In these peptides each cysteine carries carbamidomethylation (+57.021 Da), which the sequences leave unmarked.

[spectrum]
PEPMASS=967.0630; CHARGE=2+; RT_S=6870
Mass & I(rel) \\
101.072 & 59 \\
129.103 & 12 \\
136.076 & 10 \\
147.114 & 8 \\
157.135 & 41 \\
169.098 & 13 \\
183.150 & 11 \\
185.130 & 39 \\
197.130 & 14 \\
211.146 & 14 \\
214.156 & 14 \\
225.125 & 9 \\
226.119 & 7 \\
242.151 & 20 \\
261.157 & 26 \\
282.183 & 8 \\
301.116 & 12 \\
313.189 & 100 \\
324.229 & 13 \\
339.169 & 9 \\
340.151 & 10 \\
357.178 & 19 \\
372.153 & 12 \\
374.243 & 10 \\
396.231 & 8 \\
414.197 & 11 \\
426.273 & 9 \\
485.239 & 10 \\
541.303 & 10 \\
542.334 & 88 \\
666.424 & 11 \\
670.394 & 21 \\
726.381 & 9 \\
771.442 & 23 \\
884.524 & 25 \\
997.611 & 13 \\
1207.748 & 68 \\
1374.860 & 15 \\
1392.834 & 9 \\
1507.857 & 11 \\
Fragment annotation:
y_1 +K	147.114
y_2 +N	261.157
y_3 +I	374.243
y_5 +PA	542.334
y_7 +GA	670.394
y_8 +T	771.442
y_9 +L	884.524
y_10 +I	997.611
y_12 +PI	1207.748
y_14 +GQ	1392.834
y_15 +D	1507.857
b_2 +AI	185.130
b_3 +Q	313.189
b_4 +I	426.273
b_5 +D	541.303
b_7 +GQ	726.381
y_1-H2O	129.103
a_2	157.135
internal AP	169.098
internal PI-CO	183.150
internal PI	211.146
internal IQ-CO	214.156
internal QP	226.119
internal IQ	242.151
internal PAI	282.183
internal DGQ	301.116
internal PII	324.229
internal QID	357.178
Imm-Q	101.072
Best hit: AIQIDGQPIILTGAPAINK
How sure: 99%
Modified residues: none | Share of listed intensity explained: 86% | Cleavages seen: 13 of 18 | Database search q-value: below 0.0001 | Protein: Acetyl-CoA carboxylase (ACC1, A0A1D8PRR7) | Protein's organism: Candida albicans

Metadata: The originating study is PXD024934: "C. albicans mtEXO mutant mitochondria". The sample comes from Candida albicans. Experimental condition: material: isolated mitochondria; extract: FASP trypsin digest. Peptides were generated by digestion with trypsin. The spectra come from LTQ Orbitrap Elite, and fragmentation was by HCD.